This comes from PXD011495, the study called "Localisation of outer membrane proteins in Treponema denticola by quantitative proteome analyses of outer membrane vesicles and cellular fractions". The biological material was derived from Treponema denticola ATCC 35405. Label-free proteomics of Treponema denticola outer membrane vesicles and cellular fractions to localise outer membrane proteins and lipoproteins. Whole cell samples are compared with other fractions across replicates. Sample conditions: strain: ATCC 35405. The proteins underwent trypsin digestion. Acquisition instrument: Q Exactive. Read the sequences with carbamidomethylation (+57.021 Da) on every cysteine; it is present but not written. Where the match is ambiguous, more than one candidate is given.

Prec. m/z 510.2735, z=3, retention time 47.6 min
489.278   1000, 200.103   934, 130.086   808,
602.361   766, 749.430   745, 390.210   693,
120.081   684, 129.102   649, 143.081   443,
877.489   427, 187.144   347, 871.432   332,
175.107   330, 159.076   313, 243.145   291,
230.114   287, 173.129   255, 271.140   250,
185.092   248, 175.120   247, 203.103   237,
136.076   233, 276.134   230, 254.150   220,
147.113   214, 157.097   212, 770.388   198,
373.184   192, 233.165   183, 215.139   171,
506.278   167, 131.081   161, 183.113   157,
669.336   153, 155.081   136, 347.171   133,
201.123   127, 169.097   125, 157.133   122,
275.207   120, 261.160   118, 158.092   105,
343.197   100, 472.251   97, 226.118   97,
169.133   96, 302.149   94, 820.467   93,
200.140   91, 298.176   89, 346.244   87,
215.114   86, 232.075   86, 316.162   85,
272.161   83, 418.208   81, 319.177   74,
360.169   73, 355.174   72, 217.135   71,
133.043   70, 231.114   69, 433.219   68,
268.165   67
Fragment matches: 147.11 -> y1, 275.21 -> y2, 346.24 -> y3, 506.28 -> y4, 669.34 -> y5, 770.39 -> y6, 871.43 -> y7, 203.10 -> b2, 129.10 -> y1-H2O, 130.09 -> y1-NH3, 185.09 -> b2-H2O, 298.18 -> b3-H2O, 175.11 -> a2, 230.11 -> int SAA, 254.15 -> int LSA-H2O, 272.16 -> int LSA, 343.20 -> int LSAA, 360.17 -> int CAK, 133.04 -> imm C(cam), 136.08 -> imm Y
Putative IDs:
1. TTLSAAITTYCAKK: 0.99
Modified residues: only the fixed ones
Share of listed intensity explained: 30%
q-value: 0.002
Organism: Treponema denticola
Neutral mass: 1527.799 Da
Stretches of unproven order: L3-I7
Further peaks fit a co-eluting peptide: AAGAFIVGTGR, charge 2, m/z 510.29; its peaks: 143.08 -> b2, 175.12 -> y1, 200.10 -> b3, 271.14 -> b4, 390.21 -> y4, 418.21 -> b5, 489.28 -> y5, 602.36 -> y6, 749.43 -> y7, 820.47 -> y8, 877.49 -> y9